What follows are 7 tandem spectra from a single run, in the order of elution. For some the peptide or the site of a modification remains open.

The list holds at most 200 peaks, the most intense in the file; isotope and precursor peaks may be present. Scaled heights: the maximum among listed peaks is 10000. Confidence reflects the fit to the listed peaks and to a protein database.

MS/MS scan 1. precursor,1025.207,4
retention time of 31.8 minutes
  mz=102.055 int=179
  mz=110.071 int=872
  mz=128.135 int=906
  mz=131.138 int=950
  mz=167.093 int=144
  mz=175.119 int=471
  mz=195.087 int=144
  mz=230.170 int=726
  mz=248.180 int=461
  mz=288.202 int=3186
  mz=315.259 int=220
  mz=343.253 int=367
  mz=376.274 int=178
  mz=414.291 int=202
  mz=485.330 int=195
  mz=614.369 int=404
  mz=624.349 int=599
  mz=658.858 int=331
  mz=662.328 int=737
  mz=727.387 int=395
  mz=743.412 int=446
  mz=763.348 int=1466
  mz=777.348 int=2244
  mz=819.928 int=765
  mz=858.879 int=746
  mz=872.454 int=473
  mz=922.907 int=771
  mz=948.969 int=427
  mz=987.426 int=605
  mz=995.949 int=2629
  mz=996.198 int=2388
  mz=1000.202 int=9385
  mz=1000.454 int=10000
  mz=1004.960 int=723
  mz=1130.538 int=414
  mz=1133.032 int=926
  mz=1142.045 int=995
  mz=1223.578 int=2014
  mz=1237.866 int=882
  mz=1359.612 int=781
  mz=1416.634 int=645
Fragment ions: {"175.119": "y1 +R", "288.202": "y2 +L", "662.328": "y5 +VC(+57.02)D", "777.348": "y6 +D", "624.349": "y8^2 +LK(+229.16)", "343.253": "b1 +(+229.16)-I", "414.291": "b2 +A", "485.330": "b3 +A", "614.369": "b4 +E", "743.412": "b5 +E", "872.454": "b6 +E", "1130.538": "b8 +EE", "1359.612": "b10 +ND", "1416.634": "b11 +G", "858.879": "b13^2 +HY", "922.907": "b14^2 +Q", "987.426": "b15^2 +E", "658.858": "y9-H3PO4^2", "727.387": "y10-H3PO4^2", "819.928": "y13-H3PO4^2", "948.969": "y15-H3PO4^2", "1142.045": "y18-H3PO4^2", "1223.578": "y19-H3PO4^2", "315.259": "a1", "1000.454": "precursor-H3PO4^4", "167.093": "int GH-CO", "195.087": "int GH", "102.055": "imm E", "110.071": "imm H", "230.170": "whole tag", "128.135": "tag reporter", "131.138": "tag reporter"}
Best candidate: (+229.16)-IAAEEEEENDGHYQEEEEGGAHS(+79.97)LK(+229.16)DVC(+57.02)DLR picked at isotope +1
How sure: high
Modifications: a TMT 6/10/11-plex tag on the N-terminus, phosphorylation on S23, a TMT 6/10/11-plex tag on K25 and carbamidomethylation on C28 | Elemental formula: C161[13C]8H261N44[15N]2O68PS | Monoisotopic mass: 4095.8047 Da | Matched intensity: 63% | Taxon: Homo sapiens | Neutral mass: 4096.799 Da (M+1 peak)

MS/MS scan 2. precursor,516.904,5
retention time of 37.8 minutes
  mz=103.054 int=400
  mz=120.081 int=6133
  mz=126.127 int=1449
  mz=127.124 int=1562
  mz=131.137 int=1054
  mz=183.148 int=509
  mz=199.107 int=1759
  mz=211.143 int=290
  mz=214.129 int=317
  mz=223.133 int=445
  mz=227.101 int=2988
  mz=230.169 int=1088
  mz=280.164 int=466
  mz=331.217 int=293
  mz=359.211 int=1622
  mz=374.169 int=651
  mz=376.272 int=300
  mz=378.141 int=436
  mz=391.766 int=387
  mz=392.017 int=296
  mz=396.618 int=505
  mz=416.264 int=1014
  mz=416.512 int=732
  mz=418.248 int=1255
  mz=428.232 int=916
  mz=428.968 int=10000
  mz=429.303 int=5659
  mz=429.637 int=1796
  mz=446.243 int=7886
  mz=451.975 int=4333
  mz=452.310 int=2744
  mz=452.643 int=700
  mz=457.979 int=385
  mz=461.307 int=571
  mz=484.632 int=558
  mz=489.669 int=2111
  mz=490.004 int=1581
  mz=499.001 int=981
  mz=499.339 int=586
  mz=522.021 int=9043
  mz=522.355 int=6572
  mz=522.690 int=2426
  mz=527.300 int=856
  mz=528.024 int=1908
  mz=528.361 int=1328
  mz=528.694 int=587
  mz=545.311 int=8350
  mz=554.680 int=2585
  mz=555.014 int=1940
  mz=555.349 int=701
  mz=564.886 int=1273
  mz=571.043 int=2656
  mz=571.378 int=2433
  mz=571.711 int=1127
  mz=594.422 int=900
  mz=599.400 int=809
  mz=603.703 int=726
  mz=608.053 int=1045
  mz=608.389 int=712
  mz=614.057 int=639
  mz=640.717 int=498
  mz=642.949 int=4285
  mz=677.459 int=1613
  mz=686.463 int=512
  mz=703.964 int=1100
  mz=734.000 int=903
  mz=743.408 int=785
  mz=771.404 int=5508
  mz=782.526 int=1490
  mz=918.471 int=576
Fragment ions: {"376.272": "y1 +K(+229.16)", "594.422": "y4^2 +PK(+229.16)K(+229.16)", "396.618": "y4^3", "642.949": "y5^2 +P", "428.968": "y5^3", "484.632": "y6^3 +S(+79.97)", "554.680": "y8^3 +PL", "603.703": "y9^3 +F", "359.211": "b1 +(+229.16)-E", "446.243": "b2 +S", "545.311": "b3 +V", "771.404": "b5 +PE", "918.471": "b6 +F", "677.459": "y6-H3PO4^2", "734.000": "y7-H3PO4^2", "782.526": "y8-H3PO4^2", "428.232": "b2-H2O", "527.300": "b3-H2O", "331.217": "a1", "418.248": "a2", "743.408": "a5", "183.148": "int PL-CO", "199.107": "int PE-CO", "211.143": "int PL", "227.101": "int PE", "374.169": "int PEF", "378.141": "int PLS(+79.97)", "120.081": "imm F", "230.169": "whole tag", "126.127": "tag reporter", "127.124": "tag reporter", "131.137": "tag reporter", "429.303": "y5^3 iso1", "429.637": "y5^3 iso2", "555.014": "y8^3 iso1", "555.349": "y8^3 iso2"}
Best candidate: (+229.16)-ESVPEFPLS(+79.97)PPK(+229.16)K(+229.16)K(+229.16) picked at isotope +1
How sure: high
Modifications: a TMT 6/10/11-plex tag on the N-terminus, phosphorylation on S9, a TMT 6/10/11-plex tag on K12, a TMT 6/10/11-plex tag on K13 and a TMT 6/10/11-plex tag on K14 | Elemental formula: C106[13C]16H200N21[15N]4O32P | Monoisotopic mass: 2578.4947 Da | Matched intensity: 60% | Taxon: Homo sapiens | Neutral mass: 2579.484 Da (M+1 peak)

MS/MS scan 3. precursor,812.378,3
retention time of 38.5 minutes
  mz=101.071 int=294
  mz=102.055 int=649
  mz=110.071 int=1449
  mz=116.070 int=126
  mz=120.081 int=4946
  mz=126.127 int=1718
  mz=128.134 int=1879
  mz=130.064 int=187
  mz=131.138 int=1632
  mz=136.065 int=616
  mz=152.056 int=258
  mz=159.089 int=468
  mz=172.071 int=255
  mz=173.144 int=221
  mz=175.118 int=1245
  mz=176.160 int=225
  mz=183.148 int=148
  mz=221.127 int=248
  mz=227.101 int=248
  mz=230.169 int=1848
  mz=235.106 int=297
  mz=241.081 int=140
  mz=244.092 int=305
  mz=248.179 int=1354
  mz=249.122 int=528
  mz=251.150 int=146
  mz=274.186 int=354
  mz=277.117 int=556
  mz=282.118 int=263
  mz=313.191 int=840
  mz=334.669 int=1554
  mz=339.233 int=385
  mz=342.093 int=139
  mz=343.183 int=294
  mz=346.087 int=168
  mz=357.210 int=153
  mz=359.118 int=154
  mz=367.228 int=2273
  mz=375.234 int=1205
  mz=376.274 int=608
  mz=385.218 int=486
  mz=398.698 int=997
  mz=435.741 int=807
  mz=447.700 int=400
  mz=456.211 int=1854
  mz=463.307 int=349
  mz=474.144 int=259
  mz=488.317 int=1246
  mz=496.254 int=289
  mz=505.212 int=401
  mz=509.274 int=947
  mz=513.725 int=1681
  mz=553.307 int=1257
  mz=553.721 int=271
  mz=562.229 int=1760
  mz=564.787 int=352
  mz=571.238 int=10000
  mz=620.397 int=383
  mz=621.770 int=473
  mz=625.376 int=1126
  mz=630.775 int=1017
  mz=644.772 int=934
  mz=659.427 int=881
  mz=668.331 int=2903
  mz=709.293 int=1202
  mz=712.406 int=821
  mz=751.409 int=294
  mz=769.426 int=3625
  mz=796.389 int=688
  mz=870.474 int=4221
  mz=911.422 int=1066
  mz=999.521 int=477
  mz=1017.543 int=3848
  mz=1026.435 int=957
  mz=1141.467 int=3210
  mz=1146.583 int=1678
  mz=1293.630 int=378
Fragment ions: {"175.118": "y1 +R", "274.186": "y2 +V", "375.234": "y3 +T", "488.317": "y4 +L", "625.376": "y5 +H", "313.191": "y5^2", "712.406": "y6 +S", "769.426": "y7 +G", "385.218": "y7^2", "870.474": "y8 +T", "435.741": "y8^2", "1017.543": "y9 +F", "509.274": "y9^2", "1146.583": "y10 +E", "367.228": "b1 +(+229.16)-H", "553.307": "b2 +W", "668.331": "b3 +D", "334.669": "b3^2", "796.389": "b4 +Q", "398.698": "b4^2", "911.422": "b5 +D", "456.211": "b5^2", "1026.435": "b6 +D", "513.725": "b6^2", "1141.467": "b7 +D", "571.238": "b7^2", "644.772": "b8^2 +F", "709.293": "b9^2 +E", "564.787": "y10-H2O^2", "447.700": "b5-NH3^2", "505.212": "b6-NH3^2", "562.229": "b7-H2O^2", "339.233": "a1", "221.127": "int FT-CO", "244.092": "int DQ", "249.122": "int FT", "251.150": "int HL", "277.117": "int FE", "282.118": "int GSH", "346.087": "int DDD", "359.118": "int DQD", "474.144": "int DQDD", "101.071": "imm Q", "102.055": "imm E", "110.071": "imm H", "120.081": "imm F", "159.089": "imm W", "230.169": "whole tag", "126.127": "tag reporter", "128.134": "tag reporter", "131.138": "tag reporter"}
Best candidate: (+229.16)-HWDQDDDFEFTGSHLTVR picked at isotope +1
How sure: high
Modifications: a TMT 6/10/11-plex tag on the N-terminus | Elemental formula: C105[13C]4H153N28[15N]O35 | Monoisotopic mass: 2433.1188 Da | Matched intensity: 88% | Taxon: Homo sapiens | Neutral mass: 2434.112 Da (M+1 peak)

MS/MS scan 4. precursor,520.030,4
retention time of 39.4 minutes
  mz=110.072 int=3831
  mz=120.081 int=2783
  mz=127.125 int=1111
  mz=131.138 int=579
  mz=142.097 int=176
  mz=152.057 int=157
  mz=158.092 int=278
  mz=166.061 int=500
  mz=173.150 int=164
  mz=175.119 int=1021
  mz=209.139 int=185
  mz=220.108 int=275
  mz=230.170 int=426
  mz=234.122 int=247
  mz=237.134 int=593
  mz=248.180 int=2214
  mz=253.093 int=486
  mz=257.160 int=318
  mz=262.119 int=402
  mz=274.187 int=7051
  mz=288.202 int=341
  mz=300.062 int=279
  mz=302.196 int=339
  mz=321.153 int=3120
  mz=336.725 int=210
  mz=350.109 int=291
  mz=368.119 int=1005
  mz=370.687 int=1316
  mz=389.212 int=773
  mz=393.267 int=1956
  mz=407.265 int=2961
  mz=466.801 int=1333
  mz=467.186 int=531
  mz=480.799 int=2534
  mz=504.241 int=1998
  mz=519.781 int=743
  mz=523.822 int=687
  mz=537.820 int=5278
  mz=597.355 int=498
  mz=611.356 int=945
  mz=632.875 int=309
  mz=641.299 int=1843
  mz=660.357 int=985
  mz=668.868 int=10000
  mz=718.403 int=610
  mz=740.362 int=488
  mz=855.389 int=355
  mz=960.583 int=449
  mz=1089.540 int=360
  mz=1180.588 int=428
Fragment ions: none
Best candidate: none found
Neutral mass: 2076.091 Da

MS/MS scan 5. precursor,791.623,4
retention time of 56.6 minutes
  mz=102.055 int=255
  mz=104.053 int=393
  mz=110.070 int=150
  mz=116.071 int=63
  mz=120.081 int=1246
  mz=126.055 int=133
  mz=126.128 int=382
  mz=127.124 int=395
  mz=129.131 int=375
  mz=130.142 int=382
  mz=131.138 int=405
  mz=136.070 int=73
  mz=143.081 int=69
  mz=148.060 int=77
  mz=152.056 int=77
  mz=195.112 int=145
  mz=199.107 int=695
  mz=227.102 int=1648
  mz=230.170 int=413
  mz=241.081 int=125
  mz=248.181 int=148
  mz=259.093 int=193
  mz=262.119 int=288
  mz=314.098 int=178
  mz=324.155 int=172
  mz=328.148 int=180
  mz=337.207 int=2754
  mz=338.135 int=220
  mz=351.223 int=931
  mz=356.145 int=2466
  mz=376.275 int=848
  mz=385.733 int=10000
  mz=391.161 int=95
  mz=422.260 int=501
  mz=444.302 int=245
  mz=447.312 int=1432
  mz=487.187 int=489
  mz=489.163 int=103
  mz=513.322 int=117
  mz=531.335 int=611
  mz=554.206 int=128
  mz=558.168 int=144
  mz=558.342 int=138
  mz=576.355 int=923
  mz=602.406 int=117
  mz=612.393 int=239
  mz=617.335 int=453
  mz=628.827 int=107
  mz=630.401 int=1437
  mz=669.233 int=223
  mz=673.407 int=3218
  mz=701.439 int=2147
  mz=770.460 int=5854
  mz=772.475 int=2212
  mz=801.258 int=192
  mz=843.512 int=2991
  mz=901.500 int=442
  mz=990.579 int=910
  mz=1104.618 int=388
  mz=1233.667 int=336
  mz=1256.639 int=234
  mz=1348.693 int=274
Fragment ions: {"531.335": "y4", "843.512": "y7 +IQA", "422.260": "y7^2", "990.579": "y8 +F", "1104.618": "y9 +N", "1233.667": "y10 +E", "617.335": "y10^2", "513.322": "y4-H2O", "102.055": "imm E", "120.081": "imm F", "230.170": "whole tag", "126.128": "tag reporter", "127.124": "tag reporter", "129.131": "tag reporter", "130.142": "tag reporter", "131.138": "tag reporter"}
Best candidate: (+229.16)-NNK(+229.16)FS(+79.97)NPWC(+57.02)Y(+79.97)ENFIQARSLR picked at isotope +1
How sure: very low
Also possible: (+229.16)-N(+0.98)NK(+229.16)FS(+79.97)NPWC(+57.02)Y(+79.97)ENFIQARSLR (very low); (+229.16)-NN(+0.98)K(+229.16)FS(+79.97)NPWC(+57.02)Y(+79.97)ENFIQARSLR (very low); (+229.16)-NNK(+229.16)FS(+79.97)N(+0.98)PWC(+57.02)Y(+79.97)ENFIQARSLR (very low)
Deamidation and a 13C precursor both add about 1 Da.
Neutral mass: 3162.463 Da (M+1 peak)

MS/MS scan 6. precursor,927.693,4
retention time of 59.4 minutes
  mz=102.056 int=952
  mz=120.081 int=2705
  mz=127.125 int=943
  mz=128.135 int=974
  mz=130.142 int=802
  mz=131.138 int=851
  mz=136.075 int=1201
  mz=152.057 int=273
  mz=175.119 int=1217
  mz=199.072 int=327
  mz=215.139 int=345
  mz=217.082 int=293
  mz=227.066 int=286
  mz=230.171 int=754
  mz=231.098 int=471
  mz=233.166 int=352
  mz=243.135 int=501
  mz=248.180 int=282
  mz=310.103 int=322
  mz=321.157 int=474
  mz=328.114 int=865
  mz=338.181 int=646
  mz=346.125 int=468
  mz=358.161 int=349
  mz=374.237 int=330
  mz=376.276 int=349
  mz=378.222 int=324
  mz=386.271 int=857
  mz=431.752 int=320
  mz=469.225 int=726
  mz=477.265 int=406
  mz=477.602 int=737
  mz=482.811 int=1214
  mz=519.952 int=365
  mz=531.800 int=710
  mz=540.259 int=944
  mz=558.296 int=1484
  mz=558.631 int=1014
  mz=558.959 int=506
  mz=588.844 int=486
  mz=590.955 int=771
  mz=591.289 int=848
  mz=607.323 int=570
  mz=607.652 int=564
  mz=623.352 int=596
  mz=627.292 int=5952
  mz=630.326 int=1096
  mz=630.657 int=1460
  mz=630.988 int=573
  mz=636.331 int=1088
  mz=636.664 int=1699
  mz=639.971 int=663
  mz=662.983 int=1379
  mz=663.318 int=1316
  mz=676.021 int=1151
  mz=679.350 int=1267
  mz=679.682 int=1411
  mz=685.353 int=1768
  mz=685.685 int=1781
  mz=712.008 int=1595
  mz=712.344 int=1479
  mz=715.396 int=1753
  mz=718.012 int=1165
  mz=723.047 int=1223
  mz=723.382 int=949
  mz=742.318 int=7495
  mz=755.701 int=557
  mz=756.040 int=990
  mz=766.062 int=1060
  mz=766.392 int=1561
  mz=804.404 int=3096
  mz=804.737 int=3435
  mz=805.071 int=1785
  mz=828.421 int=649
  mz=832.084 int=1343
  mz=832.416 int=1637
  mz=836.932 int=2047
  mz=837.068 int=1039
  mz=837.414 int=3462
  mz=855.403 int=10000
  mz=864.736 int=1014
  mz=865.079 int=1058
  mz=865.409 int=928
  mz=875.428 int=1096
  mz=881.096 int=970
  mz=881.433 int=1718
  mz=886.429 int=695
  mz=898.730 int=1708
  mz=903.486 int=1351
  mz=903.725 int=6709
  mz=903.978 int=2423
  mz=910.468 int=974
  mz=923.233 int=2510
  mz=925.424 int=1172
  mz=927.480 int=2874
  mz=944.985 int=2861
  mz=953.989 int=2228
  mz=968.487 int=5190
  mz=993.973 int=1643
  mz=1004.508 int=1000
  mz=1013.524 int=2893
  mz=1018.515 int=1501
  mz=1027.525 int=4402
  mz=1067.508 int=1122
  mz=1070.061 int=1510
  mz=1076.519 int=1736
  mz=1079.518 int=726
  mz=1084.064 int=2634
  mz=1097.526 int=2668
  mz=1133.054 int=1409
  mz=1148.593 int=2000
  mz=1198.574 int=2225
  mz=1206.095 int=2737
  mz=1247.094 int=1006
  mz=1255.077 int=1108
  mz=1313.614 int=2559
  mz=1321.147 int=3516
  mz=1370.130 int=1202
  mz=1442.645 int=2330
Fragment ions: {"175.119": "y1 +R", "338.181": "y2 +Y", "469.225": "y3 +M", "540.259": "y4 +A", "627.292": "y5 +S", "742.318": "y6 +D", "855.403": "y7 +L", "968.487": "y8 +I", "1097.526": "y9 +E", "1198.574": "y10 +T", "1313.614": "y11 +D", "1442.645": "y12 +E", "386.271": "b1 +(+229.16)-R", "378.222": "b5^2", "588.844": "b9^2", "828.421": "b13^2", "590.955": "b14^3 +D", "639.971": "b15^3 +F", "1076.519": "b17^2 +SF", "718.012": "b17^3", "1133.054": "b18^2 +I", "755.701": "b18^3", "1255.077": "b20^2 +ED", "837.068": "b20^3", "1370.130": "b22^2 +TE", "321.157": "y2-NH3", "1079.518": "y9-H2O", "623.352": "b10-H3PO4^2", "715.396": "b12-H3PO4^2", "836.932": "b14-H3PO4^2", "910.468": "b15-H3PO4^2", "953.989": "b16-H3PO4^2", "993.973": "b16-H2O^2", "1027.525": "b17-H3PO4^2", "1067.508": "b17-H2O^2", "1084.064": "b18-H3PO4^2", "1148.593": "b19-H3PO4^2", "1206.095": "b20-H3PO4^2", "1321.147": "b22-H3PO4^2", "199.072": "int DT-H2O", "215.139": "int IE-CO", "217.082": "int DT", "231.098": "int TE", "243.135": "int IE", "328.114": "int EDT-H2O", "346.125": "int EDT", "358.161": "int IED", "102.056": "imm E", "120.081": "imm F", "136.075": "imm Y", "230.171": "whole tag", "127.125": "tag reporter", "128.135": "tag reporter", "130.142": "tag reporter", "131.138": "tag reporter", "591.289": "b14^3 iso1", "756.040": "b18^3 iso1"}
Best candidate: (+229.16)-RPSQGPPARS(+79.97)PSQDFSFIEDTEILDSAMYR picked at isotope +1
How sure: fairly high
Modifications: a TMT 6/10/11-plex tag on the N-terminus and phosphorylation on S10 | Elemental formula: C155[13C]4H246N42[15N]O55PS | Monoisotopic mass: 3705.7337 Da | Matched intensity: 53% | Taxon: Homo sapiens | Neutral mass: 3706.743 Da (M+1 peak)

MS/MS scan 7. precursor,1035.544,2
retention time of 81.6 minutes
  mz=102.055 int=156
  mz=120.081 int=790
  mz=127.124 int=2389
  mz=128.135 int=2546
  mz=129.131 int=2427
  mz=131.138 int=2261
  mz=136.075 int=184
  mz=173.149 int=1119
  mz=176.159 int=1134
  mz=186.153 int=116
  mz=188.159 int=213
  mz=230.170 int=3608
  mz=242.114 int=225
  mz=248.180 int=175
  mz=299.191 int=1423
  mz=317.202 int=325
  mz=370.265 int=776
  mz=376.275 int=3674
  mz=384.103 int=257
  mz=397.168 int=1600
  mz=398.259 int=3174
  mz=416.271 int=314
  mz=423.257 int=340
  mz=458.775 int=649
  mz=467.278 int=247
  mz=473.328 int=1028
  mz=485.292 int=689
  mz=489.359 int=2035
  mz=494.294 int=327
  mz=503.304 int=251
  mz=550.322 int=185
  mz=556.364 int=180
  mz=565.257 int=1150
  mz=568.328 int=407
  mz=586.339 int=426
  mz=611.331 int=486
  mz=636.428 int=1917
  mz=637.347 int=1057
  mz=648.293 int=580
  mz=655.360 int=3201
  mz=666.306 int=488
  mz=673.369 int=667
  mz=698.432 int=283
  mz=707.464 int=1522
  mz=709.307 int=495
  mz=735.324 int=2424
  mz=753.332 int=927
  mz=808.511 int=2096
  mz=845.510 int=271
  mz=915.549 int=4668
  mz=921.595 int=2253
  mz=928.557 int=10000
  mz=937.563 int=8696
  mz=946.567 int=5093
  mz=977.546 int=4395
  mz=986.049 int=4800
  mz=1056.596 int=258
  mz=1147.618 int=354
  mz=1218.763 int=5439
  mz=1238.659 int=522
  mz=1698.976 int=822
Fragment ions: {"376.275": "y1 +K(+229.16)", "489.359": "y2 +L", "636.428": "y3 +F", "707.464": "y4 +A", "808.511": "y5 +T", "921.595": "y6 +L", "1218.763": "y9 +PSI", "397.168": "b1 +(+229.16)-S(+79.97)", "398.259": "b2-H3PO4", "485.292": "b3-H3PO4", "565.257": "b3-H2O", "586.339": "b4-H3PO4", "666.306": "b4-H2O", "753.332": "b5-H3PO4", "986.049": "precursor-H3PO4^2", "120.081": "imm F", "230.170": "whole tag", "127.124": "tag reporter", "128.135": "tag reporter", "129.131": "tag reporter", "131.138": "tag reporter"}
Best candidate: (+229.16)-S(+79.97)VSTS(+79.97)PSILTAFLK(+229.16) picked at isotope +1
How sure: medium
Also possible: (+229.16)-SVST(+79.97)S(+79.97)PSILTAFLK(+229.16) picked at isotope +1 (very low)
Too few site-determining ions to place the modification firmly.
Taxon: Homo sapiens | Neutral mass: 2069.073 Da (M+1 peak)

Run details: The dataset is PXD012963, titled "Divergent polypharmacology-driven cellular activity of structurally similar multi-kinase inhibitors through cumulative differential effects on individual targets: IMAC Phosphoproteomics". The analysed material came from Homo sapiens. Sample conditions: strain: NCI-H1155; material: cells; health: lung cancer cell line; dose: 1 µM; time: 3 h; extract: IMAC phosphopeptide enrichment; tmt channels: DMSO vehicle, foretinib, cabozantinib (duplicates each). The peptides result from digestion with trypsin. The measurements were made on Q Exactive.